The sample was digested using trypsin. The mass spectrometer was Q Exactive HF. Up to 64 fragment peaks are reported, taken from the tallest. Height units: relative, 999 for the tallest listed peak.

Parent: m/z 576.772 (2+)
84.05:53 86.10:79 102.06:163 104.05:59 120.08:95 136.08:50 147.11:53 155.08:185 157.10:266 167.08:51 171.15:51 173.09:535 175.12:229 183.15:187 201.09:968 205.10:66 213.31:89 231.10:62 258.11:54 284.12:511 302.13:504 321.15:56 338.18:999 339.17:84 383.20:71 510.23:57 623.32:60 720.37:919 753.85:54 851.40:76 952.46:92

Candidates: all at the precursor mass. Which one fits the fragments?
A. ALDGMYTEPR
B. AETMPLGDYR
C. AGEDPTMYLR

Candidate B. Matched fragment ions of the b and y series: 1 for A, 9 for B and 2 for C.

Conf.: 0.99
Peak identities:
m/z 175.12: y1+
m/z 338.18: y2+
m/z 510.23: y4+
m/z 623.32: y5+
m/z 720.37: y6+
m/z 851.40: y7+
m/z 952.46: y8+
m/z 201.09: b2+
m/z 302.13: b3+
m/z 321.15: y2-NH3+
m/z 284.12: b3-H2O+
m/z 173.09: a2+
m/z 231.10: ET internal
m/z 84.05: Imm-E-H2O
m/z 86.10: Imm-L/I
m/z 102.06: Imm-E
m/z 104.05: Imm-M
m/z 136.08: Imm-Y